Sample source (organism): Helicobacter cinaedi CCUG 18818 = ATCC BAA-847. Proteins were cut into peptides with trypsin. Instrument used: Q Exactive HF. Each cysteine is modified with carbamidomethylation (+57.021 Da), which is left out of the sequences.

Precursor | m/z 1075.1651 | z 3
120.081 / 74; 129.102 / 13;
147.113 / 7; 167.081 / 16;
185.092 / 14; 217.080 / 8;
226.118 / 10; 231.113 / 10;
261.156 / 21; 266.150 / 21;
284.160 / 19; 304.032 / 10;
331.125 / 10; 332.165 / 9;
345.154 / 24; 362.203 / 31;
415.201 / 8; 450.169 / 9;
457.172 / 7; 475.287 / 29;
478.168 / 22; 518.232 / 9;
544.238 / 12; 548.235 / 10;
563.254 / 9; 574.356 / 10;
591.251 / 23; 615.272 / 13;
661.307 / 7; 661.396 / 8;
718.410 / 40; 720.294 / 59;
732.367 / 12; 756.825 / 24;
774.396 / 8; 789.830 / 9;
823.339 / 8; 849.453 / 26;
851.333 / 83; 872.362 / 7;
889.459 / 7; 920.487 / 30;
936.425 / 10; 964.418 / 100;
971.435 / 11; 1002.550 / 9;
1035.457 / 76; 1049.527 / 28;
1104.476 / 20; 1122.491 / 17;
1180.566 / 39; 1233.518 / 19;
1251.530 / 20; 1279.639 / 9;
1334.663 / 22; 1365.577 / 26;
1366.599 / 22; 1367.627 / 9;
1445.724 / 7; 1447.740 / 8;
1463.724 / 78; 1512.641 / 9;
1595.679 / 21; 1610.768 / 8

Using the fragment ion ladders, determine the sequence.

The precursor appears at m/z 1075.1651 with charge 3+; its neutral mass is 3222.473 Da.

y ladder as read from the C-terminus, with water plus a proton (19.018) as the base:
y1 147.113: +128.095 = K
y2 261.156: +114.043 = N
y3 362.203: +101.047 = T
y4 475.287: +113.084 = L/I
y5 574.356: +99.069 = V
y7 718.410: +144.054 = possibly G + S
y8 849.453: +131.043 = M
y9 920.487: +71.034 = A
y10 1049.527: +129.040 = E
y11 1180.566: +131.039 = M
y12 1279.639: +99.073 = V
y14 1463.724: +184.085 = possibly P + S
Interval from the last y ion to the full peptide (MH+): 1759.76 = a gap (residues unknown)

Start at 1.007 (a proton) and follow the b series from the N-terminus:
b(n) 478.168: +477.161 = a gap (residues unknown)
b(n) 591.251: +113.083 = L/I
b(n) 720.294: +129.043 = E
b(n) 851.333: +131.039 = M
b(n) 964.418: +113.085 = L/I
b(n) 1035.457: +71.039 = A
b(n) 1122.491: +87.034 = S
b(n) 1251.530: +129.039 = E
b(n) 1365.577: +114.047 = N
b(n) 1512.641: +147.064 = F

Across the two ladders, b 1512.641 to the complement of y 1463.724: 248.12 = possibly F + T

From these steps alone: [477.161]LEMLASENF[248.12][184.085]VMEAM[144.054]VLTNK. Leu and Ile weigh the same, so both are written L.

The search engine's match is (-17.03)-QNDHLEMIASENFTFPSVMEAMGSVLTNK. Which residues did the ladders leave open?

(-17.03)-QNDH weighs 477.161, for the gap of 477.161.
TF weighs 248.116, for the gap of 248.12.
PS weighs 184.085, for the gap of 184.085.
GS weighs 144.053, for the gap of 144.054.
Peptide mass: 3222.467 Da (calculated).

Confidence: very strong
Peaks accounted for:
y1	147.113
y2	261.156
y3	362.203
y4	475.287
y5	574.356
y7	718.410
y8	849.453
y9	920.487
y10	1049.527
y11	1180.566
y12	1279.639
y14	1463.724
y14++	732.367
b4	478.168
b5	591.251
b6	720.294
b7	851.333
b8	964.418
b9	1035.457
b9++	518.232
b10	1122.491
b11	1251.530
b12	1365.577
b13	1512.641
b13++	756.825
y1-H2O	129.102
y14-H2O	1445.724
b10-H2O	1104.476
b11-H2O	1233.518
b14-H2O	1595.679
b15-NH3++	872.362
b25-NH3++	1366.599
a5	563.254
a7	823.339
a8	936.425
int. PS-H2O	167.081
int. PS	185.092
int. SE	217.080
int. PSV-H2O	266.150
int. PSV	284.160
int. SEN	331.125
int. PSVM	415.201
F immonium	120.081